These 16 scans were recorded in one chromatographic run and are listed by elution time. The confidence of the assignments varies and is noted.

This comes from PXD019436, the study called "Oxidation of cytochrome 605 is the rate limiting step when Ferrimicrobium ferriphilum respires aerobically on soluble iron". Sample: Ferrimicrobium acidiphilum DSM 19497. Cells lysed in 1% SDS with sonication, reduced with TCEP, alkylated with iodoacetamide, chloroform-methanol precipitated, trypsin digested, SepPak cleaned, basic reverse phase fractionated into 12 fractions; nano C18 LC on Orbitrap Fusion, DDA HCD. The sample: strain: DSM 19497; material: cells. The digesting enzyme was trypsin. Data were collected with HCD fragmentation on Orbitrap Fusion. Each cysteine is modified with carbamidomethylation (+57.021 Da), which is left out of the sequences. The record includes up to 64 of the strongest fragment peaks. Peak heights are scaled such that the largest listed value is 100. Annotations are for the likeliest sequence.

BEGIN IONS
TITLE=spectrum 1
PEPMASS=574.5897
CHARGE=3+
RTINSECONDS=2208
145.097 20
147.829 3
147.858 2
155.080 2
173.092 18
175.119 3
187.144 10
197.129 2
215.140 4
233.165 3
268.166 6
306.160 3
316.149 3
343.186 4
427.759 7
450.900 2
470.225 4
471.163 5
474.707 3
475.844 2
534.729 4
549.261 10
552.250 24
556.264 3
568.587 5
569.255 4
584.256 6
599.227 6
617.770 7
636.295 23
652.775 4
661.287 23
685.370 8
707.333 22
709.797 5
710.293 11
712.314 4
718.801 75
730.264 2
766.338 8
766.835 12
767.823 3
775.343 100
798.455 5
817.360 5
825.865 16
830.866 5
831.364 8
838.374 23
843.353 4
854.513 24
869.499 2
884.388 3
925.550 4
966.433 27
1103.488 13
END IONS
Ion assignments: 175.12 is y1 +R, 306.16 is y2 +M, 549.26 is y4 +GW, 636.30 is y5 +S, 707.33 is y6 +A, 838.37 is y7 +M, 966.43 is y8 +Q, 1103.49 is y9 +H, 552.25 is y9^2+, 617.77 is y10^2+ +M, 661.29 is y11^2+ +S, 718.80 is y12^2+ +D, 775.34 is y13^2+ +L, 825.87 is y14^2+ +T, 173.09 is b2 +AT, 884.39 is b8, 652.78 is y11-17^2+, 709.80 is y12-18^2+, 710.29 is y12-17^2+, 766.34 is y13-18^2+, 766.84 is y13-17^2+, 817.36 is y14-17^2+, 155.08 is b2-18, 268.17 is b3-18, 470.23 is b5-18, 145.10 is a2, 568.59 is p-18^3+, 187.14 is internal TL-28, 197.13 is internal TL-18, 215.14 is internal TL, 316.15 is internal LDS
Best match: ATLDSMHQMASGWMR
How sure: firm, 99%
Could also be: none
Intensity explained: 80% | Protein's organism: Ferrimicrobium acidiphilum | Stretches of unproven order: G12-W13

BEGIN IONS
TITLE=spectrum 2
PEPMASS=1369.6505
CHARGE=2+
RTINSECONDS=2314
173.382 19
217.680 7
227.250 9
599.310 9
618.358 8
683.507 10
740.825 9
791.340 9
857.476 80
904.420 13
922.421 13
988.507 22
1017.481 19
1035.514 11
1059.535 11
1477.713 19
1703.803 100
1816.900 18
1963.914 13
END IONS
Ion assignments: 857.48 is y8, 988.51 is y9 +M, 1059.54 is y10 +A, 1477.71 is y14, 1703.80 is y16 +PE, 1816.90 is y17 +L, 1963.91 is y18 +M[Oxidation], 922.42 is b9, 1035.51 is b10 +L, 904.42 is b9-18, 1017.48 is b10-18
Best match: TTDVTGSIM[Oxidation]LPEGTEMAMPGDNITIK
How sure: good, 90%
Could also be: none
Intensity explained: 80% | Protein's organism: Ferrimicrobium acidiphilum | Stretches of unproven order: T1-I8, P11-E12, G13-M16, P19-K26

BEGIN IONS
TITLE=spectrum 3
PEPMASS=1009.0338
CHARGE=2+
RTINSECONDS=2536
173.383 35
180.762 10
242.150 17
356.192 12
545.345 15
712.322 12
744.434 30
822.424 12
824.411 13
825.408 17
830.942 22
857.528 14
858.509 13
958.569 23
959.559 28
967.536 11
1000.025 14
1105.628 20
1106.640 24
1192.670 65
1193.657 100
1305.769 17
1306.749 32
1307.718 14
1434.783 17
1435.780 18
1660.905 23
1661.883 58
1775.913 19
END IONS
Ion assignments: no ion series assigned
Best match: no peptide assigned

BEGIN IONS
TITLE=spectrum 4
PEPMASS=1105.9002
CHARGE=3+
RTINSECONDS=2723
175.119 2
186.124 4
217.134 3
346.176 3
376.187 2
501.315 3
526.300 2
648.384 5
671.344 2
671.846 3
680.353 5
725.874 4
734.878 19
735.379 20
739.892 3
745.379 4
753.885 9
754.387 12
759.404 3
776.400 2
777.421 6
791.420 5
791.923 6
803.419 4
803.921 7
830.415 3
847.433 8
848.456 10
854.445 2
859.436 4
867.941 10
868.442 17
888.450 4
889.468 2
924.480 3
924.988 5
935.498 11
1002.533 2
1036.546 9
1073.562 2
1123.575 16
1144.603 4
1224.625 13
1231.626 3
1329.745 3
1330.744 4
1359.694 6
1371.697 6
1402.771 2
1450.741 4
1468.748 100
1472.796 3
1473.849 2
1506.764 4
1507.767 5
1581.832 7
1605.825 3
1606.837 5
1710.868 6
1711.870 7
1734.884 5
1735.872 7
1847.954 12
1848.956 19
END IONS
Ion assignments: no ion series assigned
Best match: none found

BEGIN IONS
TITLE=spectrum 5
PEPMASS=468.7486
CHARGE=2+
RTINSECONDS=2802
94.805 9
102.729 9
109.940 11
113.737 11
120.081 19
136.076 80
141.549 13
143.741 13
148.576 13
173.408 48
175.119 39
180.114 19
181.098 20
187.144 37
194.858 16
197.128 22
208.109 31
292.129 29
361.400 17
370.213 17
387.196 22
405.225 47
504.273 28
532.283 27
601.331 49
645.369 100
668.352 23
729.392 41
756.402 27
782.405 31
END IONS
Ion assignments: 175.12 is y1 +R, 532.28 is y5, 645.37 is y6 +L, 292.13 is b2 +YQ, 756.40 is y7-17, 387.20 is b3-18, 136.08 is Imm-Y
Best match: YQLQTAGR
How sure: tentative, 45%
Could also be: none

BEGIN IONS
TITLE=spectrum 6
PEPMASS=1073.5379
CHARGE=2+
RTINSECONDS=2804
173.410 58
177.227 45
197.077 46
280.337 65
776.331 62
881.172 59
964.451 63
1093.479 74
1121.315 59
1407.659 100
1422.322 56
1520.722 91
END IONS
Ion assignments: 964.45 is y8, 1093.48 is y9 +E, 1407.66 is y12 +SQV, 1520.72 is y13 +I
Best match: QALAEIISQVEALDM[Oxidation]DEVR
How sure: tentative, 60%
Could also be: none

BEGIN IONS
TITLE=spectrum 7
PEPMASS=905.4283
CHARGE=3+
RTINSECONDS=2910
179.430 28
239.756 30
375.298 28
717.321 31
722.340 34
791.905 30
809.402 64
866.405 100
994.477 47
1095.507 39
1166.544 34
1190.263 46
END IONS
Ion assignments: 722.34 is y6, 866.41 is y8 +GS, 1095.51 is y10 +TQ, 1166.54 is y11 +A, 717.32 is b8
Best match: ADSGMIAALTVLEEM[Oxidation]ATQGSSLSEMR
How sure: tentative, 55%
Could also be: none

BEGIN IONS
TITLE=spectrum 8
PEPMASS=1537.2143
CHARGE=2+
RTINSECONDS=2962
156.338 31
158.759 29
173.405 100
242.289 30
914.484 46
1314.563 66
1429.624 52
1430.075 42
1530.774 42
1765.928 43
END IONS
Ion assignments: 1314.56 is y12, 1429.62 is y13 +D, 914.48 is b9
Best match: DLISSVDALMLTGGGDVDPAM[Oxidation]YGETVSSEK
How sure: tentative, 60%
Could also be: none

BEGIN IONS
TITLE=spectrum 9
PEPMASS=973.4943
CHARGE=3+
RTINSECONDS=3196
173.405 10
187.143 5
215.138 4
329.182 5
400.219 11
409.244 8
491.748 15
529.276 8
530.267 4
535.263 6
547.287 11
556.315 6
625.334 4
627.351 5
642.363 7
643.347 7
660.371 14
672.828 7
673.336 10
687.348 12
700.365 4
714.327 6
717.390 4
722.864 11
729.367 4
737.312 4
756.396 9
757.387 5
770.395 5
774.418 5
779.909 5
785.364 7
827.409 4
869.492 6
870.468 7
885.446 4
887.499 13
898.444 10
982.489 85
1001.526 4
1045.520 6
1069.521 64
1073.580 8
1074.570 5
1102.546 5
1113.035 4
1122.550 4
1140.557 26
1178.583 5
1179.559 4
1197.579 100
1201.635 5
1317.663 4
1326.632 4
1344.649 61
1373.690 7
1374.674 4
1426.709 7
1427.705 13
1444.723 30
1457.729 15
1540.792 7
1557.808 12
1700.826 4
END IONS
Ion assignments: no ion series assigned
Best match: no peptide assigned

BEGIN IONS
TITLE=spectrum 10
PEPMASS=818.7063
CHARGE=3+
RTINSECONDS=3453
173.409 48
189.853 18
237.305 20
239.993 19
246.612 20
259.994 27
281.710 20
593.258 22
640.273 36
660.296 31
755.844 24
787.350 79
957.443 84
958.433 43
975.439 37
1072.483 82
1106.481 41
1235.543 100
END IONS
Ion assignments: 640.27 is y5, 787.35 is y6 +F, 957.44 is y8 +GL, 1072.48 is y9 +D, 1235.54 is y10 +Y, 660.30 is b6, 975.44 is b9 +IDS, 1106.48 is b10 +M, 958.43 is b9-17
Best match: M[Oxidation]GDVQLIDSMLYDGLFCAFDK
How sure: good, 90%
Could also be: none
Intensity explained: 71% | Protein's organism: Ferrimicrobium acidiphilum | Stretches of unproven order: M1-L6, I7-S9, G14-L15, C17-K21

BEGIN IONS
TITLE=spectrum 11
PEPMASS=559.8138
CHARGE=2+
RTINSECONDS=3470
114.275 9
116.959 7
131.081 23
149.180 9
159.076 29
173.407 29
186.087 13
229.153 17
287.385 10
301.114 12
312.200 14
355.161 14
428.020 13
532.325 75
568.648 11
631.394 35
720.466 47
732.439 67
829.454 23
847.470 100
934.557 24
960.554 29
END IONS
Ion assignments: no ion series assigned
Best match: none found

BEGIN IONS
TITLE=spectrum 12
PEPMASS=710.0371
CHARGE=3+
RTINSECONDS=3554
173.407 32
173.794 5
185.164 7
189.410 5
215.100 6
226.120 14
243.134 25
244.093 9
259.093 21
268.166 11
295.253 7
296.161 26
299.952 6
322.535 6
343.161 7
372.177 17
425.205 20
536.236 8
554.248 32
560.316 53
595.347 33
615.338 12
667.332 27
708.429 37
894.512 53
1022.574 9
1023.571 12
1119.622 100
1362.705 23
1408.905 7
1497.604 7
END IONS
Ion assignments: 595.35 is y5, 708.43 is y6 +I, 894.51 is y7 +W, 1022.57 is y8 +Q, 1119.62 is y9 +P, 560.32 is y9^2+, 1362.71 is y11 +DQ, 296.16 is b3 +[Gln->pyro-Glu]-QAL, 425.21 is b4 +E, 554.25 is b5 +E, 667.33 is b6 +L, 615.34 is y10-18^2+, 536.24 is b5-18, 268.17 is a3, 226.12 is internal QP, 243.13 is internal LE, 244.09 is internal DQ, 259.09 is internal EE, 343.16 is internal VDQ, 372.18 is internal LEE
Best match: [Gln->pyro-Glu]-QALEELVDQPQWISTFLK
How sure: firm, 99%
Could also be: none
Intensity explained: 84% | Protein's organism: Ferrimicrobium acidiphilum | Stretches of unproven order: Q1-L3, D8-Q9, S14-K18

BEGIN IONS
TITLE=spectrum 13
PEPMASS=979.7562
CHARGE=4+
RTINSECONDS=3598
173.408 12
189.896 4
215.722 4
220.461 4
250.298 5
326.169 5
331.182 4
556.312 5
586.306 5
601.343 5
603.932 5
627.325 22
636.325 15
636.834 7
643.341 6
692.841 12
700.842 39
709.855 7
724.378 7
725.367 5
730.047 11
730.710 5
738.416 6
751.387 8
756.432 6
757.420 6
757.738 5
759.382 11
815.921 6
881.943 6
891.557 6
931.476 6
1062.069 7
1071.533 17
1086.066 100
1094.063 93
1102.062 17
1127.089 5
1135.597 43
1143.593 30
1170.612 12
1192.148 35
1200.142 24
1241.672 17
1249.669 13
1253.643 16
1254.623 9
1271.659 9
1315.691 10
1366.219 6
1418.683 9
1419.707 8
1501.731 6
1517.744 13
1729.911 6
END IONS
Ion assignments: 709.86 is y12^2+, 881.94 is y16^2+, 931.48 is y17^2+ +V, 1094.06 is y20^2+ +PDL, 1143.59 is y21^2+ +V, 1200.14 is y22^2+ +I, 1249.67 is y23^2+ +V, 556.31 is b6, 643.34 is b7 +S, 756.43 is b8 +I, 1071.53 is b11 +ADE, 1170.61 is b12 +V, 1271.66 is b13 +T, 1418.68 is b14 +M[Oxidation], 1517.74 is b15 +V, 1729.91 is b17 +IV, 700.84 is y12-18^2+, 1501.73 is y13-18, 751.39 is y13-18^2+, 738.42 is b8-18, 1253.64 is b13-18, 1254.62 is b13-17, 326.17 is internal PDL
Best match: TGINGLSIADEVTM[Oxidation]VIVPDLVTAATRPDGTIDLAM[Oxidation]WK
How sure: good, 90%
Could also be: none
Intensity explained: 46% | Protein's organism: Ferrimicrobium acidiphilum | Stretches of unproven order: T1-L6, A9-E11, P18-L20, T22-T25, R26-K37

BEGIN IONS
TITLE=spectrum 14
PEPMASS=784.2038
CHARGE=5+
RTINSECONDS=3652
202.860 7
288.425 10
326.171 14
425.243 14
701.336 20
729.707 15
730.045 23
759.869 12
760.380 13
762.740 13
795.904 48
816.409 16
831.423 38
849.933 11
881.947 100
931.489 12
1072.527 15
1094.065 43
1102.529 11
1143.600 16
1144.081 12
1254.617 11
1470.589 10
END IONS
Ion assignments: no ion series assigned
Best match: no peptide assigned

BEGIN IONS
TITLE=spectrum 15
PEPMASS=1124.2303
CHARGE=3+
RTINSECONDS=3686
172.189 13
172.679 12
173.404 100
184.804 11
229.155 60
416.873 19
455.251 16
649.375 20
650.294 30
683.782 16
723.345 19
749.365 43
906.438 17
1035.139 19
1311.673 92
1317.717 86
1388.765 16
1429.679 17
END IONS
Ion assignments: 649.38 is y5, 1317.72 is y12, 1388.77 is y13 +A, 1311.67 is y25^2+, 650.29 is b6, 749.37 is b7 +V, 1429.68 is b14-18
Best match: SAWAAYVPGAFPDNVVSYSAPNASTVVFQLNK
How sure: tentative, 60%
Could also be: none

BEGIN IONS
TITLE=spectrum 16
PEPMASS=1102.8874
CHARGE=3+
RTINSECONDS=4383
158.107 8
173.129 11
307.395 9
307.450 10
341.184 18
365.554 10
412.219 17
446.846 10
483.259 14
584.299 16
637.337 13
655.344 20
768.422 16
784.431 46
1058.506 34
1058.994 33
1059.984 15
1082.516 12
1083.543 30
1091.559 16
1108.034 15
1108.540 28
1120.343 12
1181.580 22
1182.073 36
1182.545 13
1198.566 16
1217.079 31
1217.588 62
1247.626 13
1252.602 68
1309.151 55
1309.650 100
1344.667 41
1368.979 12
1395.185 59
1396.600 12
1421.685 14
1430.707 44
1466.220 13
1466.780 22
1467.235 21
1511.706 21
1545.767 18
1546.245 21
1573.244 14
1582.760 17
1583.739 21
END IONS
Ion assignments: no ion series assigned
Best match: no peptide assigned